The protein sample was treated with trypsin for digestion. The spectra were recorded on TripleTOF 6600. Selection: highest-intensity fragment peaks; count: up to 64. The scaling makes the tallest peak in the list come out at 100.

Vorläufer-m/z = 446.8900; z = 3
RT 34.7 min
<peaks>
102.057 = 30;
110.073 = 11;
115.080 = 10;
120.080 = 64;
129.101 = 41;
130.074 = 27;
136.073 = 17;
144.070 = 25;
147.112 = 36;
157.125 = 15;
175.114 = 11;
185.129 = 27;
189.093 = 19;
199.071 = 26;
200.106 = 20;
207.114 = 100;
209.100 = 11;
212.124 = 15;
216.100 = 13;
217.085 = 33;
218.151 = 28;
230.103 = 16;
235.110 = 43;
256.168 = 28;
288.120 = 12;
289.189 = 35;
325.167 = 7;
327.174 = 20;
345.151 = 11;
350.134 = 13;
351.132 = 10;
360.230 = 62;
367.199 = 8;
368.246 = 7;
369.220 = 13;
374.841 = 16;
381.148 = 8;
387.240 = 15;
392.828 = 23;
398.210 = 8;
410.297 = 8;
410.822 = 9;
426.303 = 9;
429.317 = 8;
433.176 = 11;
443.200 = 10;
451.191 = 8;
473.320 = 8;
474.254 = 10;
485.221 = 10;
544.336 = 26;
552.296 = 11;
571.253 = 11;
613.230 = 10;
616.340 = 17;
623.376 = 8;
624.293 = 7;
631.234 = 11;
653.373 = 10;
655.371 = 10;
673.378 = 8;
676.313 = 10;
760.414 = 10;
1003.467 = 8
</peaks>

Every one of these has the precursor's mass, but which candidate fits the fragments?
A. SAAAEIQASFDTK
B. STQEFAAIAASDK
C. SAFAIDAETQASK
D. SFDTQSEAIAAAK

SFDTQSEAIAAAK, labeled D.

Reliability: firm
Peak assignments:
immonium F 120.080
y1-H2O 129.101
y1 147.112
a2 207.114
y2 218.151
b2 235.110
int SEA 288.120
y3 289.189
b3 350.134
y4 360.230
b4-H2O 433.176
y6 544.336
y7-H2O 655.371
y7 673.378
y8 760.414